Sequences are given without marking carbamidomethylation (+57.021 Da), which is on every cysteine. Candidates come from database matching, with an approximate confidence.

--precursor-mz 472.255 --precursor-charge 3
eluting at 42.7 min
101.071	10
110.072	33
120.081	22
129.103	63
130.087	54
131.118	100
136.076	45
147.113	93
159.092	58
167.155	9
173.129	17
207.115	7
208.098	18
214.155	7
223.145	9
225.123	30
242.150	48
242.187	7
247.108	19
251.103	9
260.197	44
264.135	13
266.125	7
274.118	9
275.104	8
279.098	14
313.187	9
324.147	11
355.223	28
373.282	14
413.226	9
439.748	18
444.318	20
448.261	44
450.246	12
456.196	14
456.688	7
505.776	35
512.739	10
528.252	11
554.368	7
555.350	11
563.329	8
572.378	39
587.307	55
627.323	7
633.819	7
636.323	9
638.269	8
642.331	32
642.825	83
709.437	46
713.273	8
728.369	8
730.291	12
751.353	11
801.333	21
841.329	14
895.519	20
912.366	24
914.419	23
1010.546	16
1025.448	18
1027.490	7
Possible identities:
  LQYDWHQALLK - high, 99%
Formula: C67H99N17O17 | Calculated monoisotopic mass: 1413.7405 Da | Share of listed intensity explained: 70% | Backbone bonds with an ion: 9 of 10 | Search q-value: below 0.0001 | Precursor neutral mass: 1413.743 Da
Peak labels:
101.071 → immonium Q
110.072 → immonium H
129.103 → y1-H2O
130.087 → y1-NH3
136.076 → immonium Y
147.113 → y1
159.092 → immonium W
214.155 → a2
225.123 → b2-NH3
242.150 → b2
242.187 → y2-H2O
251.103 → internal-YD-CO
260.197 → y2
266.125 → internal-HQ
279.098 → internal-YD
313.187 → internal-QAL
324.147 → internal-WH
355.223 → y6^2+
373.282 → y3
439.748 → y7-NH3^2+
444.318 → y4
448.261 → y7^2+
450.246 → internal-HQAL
505.776 → y8^2+
512.739 → b8-H2O^2+
555.350 → y5-NH3
572.378 → y5
587.307 → y9^2+
642.331 → y10-H2O^2+
642.825 → y10-NH3^2+
709.437 → y6
895.519 → y7
1010.546 → y8
1025.448 → b8-NH3

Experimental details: Sample origin: Photorhabdus laumondii. Cell pellets lysed in deoxycholate buffer, reduced with TCEP, alkylated with chloroacetamide, trypsin digested, desalted on C18 spin columns; nanoLC C18 30 min gradient on Q Exactive Plus, label-free quantification. Digest: trypsin.